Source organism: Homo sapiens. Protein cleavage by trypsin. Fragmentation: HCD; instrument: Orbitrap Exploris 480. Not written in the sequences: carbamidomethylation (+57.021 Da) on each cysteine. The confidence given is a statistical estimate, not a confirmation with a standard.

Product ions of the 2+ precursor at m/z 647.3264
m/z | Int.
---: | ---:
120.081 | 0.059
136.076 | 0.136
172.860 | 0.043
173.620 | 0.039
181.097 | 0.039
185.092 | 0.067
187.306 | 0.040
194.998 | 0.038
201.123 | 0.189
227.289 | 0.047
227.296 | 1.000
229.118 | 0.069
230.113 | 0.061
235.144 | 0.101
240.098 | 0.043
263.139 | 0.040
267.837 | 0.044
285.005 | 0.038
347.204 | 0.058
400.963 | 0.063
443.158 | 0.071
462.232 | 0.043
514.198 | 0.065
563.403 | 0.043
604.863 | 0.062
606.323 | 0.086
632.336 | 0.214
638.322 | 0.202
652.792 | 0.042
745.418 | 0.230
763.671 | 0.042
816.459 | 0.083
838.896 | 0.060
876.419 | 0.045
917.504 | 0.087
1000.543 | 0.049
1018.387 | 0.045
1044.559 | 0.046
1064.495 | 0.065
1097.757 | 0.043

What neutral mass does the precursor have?
It comes to 1292.638 Da, via (m/z − 1.00728) × 2.

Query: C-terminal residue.
The residue is arginine (R).

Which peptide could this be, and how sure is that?
QTM[Oxidation]TALGIDTAR (99%)

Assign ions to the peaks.
230.113 b2, 347.204 y3, 462.232 y4, 632.336 y6, 638.322 precursor-H2O^2+, 745.418 y7, 816.459 y8, 917.504 y9, 1000.543 y10-CH4SO

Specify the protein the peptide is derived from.
Integrin alpha-1 (ITGA1, P56199), residues 247 to 258.

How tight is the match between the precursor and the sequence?
The error is -0.9 ppm, given a calculated m/z of 647.3270.

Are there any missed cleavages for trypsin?
Missed sites: 0.